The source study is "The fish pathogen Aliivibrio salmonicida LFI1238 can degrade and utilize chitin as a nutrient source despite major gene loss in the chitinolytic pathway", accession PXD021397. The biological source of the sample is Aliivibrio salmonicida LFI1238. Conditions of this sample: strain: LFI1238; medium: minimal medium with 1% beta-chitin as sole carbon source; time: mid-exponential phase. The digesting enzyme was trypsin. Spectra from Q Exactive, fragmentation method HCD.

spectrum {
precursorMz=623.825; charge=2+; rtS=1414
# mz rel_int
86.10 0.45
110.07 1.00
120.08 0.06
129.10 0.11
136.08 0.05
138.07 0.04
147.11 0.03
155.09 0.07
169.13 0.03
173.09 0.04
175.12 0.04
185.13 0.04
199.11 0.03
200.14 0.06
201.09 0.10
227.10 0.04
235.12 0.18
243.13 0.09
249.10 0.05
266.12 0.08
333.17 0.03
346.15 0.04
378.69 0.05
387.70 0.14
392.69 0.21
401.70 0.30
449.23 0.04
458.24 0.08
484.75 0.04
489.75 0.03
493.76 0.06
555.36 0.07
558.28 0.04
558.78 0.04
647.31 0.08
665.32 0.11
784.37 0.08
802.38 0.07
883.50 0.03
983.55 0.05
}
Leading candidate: HPETLSHIAEL
Match probability: 99%
Modifications: none | Matched intensity: 76% | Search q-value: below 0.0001 | Measured neutral mass: 1245.635 Da | Order not fixed by the main ion series: H1-P2, E3-S6
Explained peaks: [(86.10, "imm L/I"), (110.07, "imm H"), (173.09, "int AE-CO"), (185.13, "int IA"), (199.11, "int PE-CO"), (201.09, "int AE"), (227.10, "int PE"), (235.12, "b2"), (243.13, "y2-H2O"), (333.17, "b6++"), (346.15, "b3-H2O"), (392.69, "b7-H2O++"), (401.70, "b7++"), (449.23, "b8-H2O++"), (458.24, "b8++"), (484.75, "b9-H2O++"), (493.76, "b9++"), (558.28, "b10++"), (558.78, "b10++ 13C"), (647.31, "b6-H2O"), (665.32, "b6"), (784.37, "b7-H2O"), (802.38, "b7")]